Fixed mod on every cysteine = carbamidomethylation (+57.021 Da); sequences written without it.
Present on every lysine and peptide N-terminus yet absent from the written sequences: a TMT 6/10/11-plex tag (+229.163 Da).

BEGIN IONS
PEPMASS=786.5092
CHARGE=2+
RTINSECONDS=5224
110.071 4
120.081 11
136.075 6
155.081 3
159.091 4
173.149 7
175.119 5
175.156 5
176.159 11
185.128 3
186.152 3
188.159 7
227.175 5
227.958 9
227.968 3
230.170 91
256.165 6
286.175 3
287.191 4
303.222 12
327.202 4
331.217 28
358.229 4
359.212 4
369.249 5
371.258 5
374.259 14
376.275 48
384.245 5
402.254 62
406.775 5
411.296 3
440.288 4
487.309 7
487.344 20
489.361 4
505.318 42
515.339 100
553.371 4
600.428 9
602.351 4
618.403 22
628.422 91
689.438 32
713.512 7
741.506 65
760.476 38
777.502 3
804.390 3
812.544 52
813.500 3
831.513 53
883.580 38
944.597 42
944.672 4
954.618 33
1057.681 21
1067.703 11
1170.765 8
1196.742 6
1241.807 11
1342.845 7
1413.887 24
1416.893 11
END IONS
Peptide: TALLLAAAIEK
Reliability: firm
Elemental formula: C67[13C]8H132N14[15N]2O19; Share of listed intensity explained: 86%; Bonds covered: 10 of 10
Identified fragments:
m/z 376.28: y1
m/z 505.32: y2
m/z 618.40: y3
m/z 689.44: y4
m/z 760.48: y5
m/z 831.51: y6
m/z 944.60: y7
m/z 1057.68: y8
m/z 1170.77: y9
m/z 1241.81: y10
m/z 331.22: b1
m/z 402.25: b2
m/z 515.34: b3
m/z 628.42: b4
m/z 741.51: b5
m/z 812.54: b6
m/z 883.58: b7
m/z 954.62: b8
m/z 1067.70: b9
m/z 1196.74: b10
m/z 487.31: y2-18
m/z 813.50: y6-18
m/z 384.25: b2-18
m/z 303.22: a1
m/z 374.26: a2
m/z 487.34: a3
m/z 600.43: a4
m/z 713.51: a5
m/z 777.50: precursor-18^2
m/z 185.13: int. AL
m/z 227.18: int. LL
m/z 256.17: int. LAA
m/z 327.20: int. LAAA
m/z 369.25: int. LLAA
m/z 411.30: int. ALLL
m/z 230.17: whole tag

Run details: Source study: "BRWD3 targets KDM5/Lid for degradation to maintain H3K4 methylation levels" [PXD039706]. The sample originates from Drosophila melanogaster. The proteins were cleaved with trypsin. Acquisition: HCD on Orbitrap Fusion.